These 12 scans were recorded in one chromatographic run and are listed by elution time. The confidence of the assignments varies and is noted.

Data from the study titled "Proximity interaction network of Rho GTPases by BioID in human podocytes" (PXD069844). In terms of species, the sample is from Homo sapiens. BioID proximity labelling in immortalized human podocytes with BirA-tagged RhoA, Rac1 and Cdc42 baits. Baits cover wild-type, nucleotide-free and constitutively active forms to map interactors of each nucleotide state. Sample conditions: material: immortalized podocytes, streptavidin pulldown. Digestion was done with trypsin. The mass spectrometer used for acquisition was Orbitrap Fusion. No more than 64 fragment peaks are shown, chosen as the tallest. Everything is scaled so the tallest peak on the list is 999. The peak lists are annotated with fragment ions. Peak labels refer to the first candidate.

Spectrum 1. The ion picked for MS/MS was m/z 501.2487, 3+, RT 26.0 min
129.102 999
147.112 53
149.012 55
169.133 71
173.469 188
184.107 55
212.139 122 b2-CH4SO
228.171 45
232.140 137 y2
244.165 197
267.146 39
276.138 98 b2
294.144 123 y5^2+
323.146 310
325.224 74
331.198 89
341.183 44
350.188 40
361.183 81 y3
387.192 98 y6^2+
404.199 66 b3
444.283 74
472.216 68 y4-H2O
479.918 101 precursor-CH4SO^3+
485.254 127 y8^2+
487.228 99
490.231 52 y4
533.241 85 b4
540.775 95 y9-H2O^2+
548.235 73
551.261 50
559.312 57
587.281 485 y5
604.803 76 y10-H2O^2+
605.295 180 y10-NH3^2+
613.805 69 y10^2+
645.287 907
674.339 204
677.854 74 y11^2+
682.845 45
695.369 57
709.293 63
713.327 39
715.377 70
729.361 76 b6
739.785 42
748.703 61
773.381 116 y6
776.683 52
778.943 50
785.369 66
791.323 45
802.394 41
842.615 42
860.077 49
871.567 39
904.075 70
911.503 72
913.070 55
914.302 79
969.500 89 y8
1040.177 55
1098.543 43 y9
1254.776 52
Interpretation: M[+15.9949]KQEPVK[+58.0055]PEEGR - medium

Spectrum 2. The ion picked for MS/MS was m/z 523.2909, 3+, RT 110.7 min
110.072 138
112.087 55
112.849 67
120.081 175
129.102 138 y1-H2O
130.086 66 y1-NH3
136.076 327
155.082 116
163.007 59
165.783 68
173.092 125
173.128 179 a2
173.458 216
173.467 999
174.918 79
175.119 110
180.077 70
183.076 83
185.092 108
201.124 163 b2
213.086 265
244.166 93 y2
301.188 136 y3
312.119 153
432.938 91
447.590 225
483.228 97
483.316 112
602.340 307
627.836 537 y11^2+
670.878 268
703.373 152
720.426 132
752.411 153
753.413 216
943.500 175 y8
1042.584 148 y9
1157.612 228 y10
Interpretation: ISIPDVDLDLK[+58.0055]GPK - medium

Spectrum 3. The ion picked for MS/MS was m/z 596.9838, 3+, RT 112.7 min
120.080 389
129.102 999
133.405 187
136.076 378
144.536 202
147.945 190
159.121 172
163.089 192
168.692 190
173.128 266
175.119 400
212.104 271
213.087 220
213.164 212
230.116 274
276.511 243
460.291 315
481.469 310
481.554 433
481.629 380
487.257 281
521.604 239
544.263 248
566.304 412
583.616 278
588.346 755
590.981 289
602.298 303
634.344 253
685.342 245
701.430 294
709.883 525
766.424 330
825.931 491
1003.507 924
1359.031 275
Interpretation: unassigned

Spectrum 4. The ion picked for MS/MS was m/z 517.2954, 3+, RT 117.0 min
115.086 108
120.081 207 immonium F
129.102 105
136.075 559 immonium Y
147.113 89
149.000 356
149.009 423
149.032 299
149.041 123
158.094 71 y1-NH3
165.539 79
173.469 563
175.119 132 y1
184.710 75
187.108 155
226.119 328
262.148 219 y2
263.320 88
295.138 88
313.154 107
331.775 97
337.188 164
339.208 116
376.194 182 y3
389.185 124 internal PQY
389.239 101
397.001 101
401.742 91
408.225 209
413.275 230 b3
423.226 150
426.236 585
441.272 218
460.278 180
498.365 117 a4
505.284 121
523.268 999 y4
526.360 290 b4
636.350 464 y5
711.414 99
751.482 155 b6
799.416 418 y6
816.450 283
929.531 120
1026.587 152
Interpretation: IK[+58.0055]ILPQYIFNSR - medium

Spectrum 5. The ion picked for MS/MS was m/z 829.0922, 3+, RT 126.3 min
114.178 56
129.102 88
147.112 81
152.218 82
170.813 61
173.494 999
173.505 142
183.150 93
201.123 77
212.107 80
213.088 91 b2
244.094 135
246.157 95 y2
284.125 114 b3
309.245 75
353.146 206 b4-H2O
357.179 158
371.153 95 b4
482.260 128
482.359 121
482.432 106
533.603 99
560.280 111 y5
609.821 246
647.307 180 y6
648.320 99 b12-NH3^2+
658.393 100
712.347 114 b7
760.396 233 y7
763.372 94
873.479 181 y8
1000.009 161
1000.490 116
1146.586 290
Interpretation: [+27.9949]-SPASIEVVKPM[+15.9949]EAASAILSQADAR - very low / S[+27.9949]PASIEVVKPM[+15.9949]EAASAILSQADAR - very low
Positional isomers that this scan does not fully resolve.

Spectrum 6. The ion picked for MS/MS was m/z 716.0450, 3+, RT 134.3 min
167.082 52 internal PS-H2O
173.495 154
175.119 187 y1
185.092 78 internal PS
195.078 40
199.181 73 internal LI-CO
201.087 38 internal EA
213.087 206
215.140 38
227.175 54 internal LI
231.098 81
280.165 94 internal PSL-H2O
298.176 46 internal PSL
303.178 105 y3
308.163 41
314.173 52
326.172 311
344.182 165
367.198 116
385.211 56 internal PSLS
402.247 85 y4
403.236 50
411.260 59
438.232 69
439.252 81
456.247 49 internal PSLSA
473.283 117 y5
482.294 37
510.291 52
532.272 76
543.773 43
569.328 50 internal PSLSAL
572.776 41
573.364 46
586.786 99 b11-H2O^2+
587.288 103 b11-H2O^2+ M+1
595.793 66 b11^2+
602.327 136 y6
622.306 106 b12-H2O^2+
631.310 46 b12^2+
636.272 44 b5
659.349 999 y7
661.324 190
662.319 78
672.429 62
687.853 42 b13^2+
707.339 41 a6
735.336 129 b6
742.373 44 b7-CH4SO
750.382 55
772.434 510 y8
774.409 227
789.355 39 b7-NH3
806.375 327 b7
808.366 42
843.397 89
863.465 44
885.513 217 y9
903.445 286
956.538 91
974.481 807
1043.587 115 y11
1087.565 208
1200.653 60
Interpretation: SK[+58.0055]M[+15.9949]SQVAPSLSALIGEAVGAR - medium

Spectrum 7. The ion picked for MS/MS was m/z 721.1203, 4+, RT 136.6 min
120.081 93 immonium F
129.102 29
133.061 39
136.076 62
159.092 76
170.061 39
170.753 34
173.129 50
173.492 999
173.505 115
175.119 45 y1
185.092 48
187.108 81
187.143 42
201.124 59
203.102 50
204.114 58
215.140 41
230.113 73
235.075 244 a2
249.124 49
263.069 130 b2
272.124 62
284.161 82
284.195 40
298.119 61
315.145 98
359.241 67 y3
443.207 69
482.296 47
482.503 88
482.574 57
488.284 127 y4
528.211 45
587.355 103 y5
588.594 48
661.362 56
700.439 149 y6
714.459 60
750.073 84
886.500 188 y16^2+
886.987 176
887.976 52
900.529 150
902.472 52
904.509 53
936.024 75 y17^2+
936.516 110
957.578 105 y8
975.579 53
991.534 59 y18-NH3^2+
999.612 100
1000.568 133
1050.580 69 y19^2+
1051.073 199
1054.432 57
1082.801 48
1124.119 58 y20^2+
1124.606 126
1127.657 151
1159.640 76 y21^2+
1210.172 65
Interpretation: TC[+58.0055]TTVAFTQVNSEDKGALAK[+58.0055]LVEAIR - very low

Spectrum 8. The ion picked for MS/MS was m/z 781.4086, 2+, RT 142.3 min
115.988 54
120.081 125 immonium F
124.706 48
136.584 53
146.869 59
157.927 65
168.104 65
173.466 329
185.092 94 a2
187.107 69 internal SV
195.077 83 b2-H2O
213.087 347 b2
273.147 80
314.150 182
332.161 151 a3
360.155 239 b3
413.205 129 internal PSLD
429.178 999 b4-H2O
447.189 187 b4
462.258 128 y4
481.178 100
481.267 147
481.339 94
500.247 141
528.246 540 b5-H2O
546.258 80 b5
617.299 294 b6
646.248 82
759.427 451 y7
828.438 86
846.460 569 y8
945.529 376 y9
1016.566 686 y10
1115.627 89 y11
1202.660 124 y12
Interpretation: [+27.9949]-SPFSVAVSPSLDLSK - fairly high
Chemical formula: C70H112N16O24 | Monoisotopic mass: 1560.8035 Da | Order not fixed by the main ion series: S1-P2, P9-L11, D12-K15

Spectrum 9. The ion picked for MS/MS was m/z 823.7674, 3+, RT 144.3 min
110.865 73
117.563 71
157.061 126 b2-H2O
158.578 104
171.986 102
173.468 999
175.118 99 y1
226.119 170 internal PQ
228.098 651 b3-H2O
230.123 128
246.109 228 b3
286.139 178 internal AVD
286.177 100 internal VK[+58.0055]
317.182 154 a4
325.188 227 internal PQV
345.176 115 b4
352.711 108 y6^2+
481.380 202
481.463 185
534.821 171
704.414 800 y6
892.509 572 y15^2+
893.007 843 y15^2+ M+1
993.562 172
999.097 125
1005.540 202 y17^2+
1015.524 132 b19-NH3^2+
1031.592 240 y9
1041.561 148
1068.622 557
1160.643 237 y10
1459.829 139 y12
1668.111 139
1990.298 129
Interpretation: SSAVDPEPQVK[+58.0055]LEDVLPLAFTR - low

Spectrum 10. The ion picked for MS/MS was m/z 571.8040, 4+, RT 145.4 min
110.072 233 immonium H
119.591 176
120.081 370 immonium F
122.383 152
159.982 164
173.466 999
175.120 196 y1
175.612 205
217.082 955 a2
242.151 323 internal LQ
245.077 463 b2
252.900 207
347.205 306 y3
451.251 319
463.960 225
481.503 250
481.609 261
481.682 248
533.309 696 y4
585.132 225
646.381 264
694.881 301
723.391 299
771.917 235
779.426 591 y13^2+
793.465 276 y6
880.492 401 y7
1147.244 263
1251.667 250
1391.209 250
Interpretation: DEQGALLLGHELQSFLK[+58.0055]TAR - low

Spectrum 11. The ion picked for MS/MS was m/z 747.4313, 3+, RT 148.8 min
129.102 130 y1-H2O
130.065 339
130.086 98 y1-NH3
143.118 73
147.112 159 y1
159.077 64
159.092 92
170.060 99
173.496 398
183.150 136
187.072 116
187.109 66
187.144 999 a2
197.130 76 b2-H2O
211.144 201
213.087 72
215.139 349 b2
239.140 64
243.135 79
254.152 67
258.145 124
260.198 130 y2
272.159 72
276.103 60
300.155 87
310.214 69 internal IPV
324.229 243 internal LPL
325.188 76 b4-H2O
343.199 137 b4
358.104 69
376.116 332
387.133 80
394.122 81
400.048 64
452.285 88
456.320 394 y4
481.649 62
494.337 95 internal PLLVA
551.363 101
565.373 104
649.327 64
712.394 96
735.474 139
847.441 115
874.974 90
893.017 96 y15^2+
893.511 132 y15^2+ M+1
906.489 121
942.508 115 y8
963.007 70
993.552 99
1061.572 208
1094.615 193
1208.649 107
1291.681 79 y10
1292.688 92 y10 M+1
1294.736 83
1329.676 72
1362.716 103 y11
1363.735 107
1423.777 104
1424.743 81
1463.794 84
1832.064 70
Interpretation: TLAGLPLLVAYK[+58.0055]EDEIPVLK - low

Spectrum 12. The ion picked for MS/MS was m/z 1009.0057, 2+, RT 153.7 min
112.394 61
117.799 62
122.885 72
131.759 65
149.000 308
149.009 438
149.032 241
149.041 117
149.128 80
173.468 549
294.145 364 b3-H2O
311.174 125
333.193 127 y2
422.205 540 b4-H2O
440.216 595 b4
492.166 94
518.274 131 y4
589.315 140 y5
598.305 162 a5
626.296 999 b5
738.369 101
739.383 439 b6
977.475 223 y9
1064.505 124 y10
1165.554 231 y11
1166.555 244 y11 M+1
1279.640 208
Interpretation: IN[-17.0265]TQWLLTSGTTEANAWK - medium / INTQ[-17.0265]WLLTSGTTEANAWK - very low
Positional isomers that this scan does not fully resolve.